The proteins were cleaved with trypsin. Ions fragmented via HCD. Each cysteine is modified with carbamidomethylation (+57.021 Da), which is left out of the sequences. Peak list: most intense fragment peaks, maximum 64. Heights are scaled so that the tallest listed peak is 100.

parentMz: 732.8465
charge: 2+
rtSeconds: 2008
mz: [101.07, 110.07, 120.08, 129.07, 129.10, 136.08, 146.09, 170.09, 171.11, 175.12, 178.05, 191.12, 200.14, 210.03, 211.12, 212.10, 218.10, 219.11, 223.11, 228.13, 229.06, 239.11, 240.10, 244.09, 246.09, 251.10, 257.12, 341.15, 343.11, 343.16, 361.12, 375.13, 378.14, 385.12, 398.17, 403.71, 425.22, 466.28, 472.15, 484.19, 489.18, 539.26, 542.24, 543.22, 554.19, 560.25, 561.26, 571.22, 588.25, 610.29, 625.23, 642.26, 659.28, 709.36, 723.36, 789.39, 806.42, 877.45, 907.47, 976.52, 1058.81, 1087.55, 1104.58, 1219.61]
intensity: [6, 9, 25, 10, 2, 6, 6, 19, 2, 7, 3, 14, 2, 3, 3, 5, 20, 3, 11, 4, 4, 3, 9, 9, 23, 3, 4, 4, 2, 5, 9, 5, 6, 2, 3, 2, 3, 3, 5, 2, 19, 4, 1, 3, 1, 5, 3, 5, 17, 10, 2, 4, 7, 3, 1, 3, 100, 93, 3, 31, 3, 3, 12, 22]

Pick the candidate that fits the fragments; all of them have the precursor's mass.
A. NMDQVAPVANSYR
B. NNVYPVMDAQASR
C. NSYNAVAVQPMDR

A, which is NMDQVAPVANSYR. The b and y ions that match come to 16 for A, 1 for B and 1 for C.

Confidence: 0.99
Annotated peaks: 101.07 immonium Q, 136.08 immonium Y, 171.11 int VA, 175.12 y_1, 200.14 int QV-28, 218.10 a_2, 223.11 int SY-28, 228.13 int QV, 229.06 b_2-17, 244.09 int DQ, 246.09 b_2, 251.10 int SY, 343.11 b_3-18, 343.16 int DQV, 361.12 b_3, 375.13 int MDQ, 403.71 y_7(2+), 425.22 y_3, 472.15 b_4-17, 489.18 b_4, 539.26 y_4, 560.25 a_5, 571.22 b_5-17, 588.25 b_5, 610.29 y_5, 642.26 b_6-17, 659.28 b_6, 709.36 y_6, 789.39 y_7-17, 806.42 y_7, 877.45 y_8, 976.52 y_9, 1087.55 y_10-17, 1104.58 y_10, 1219.61 y_11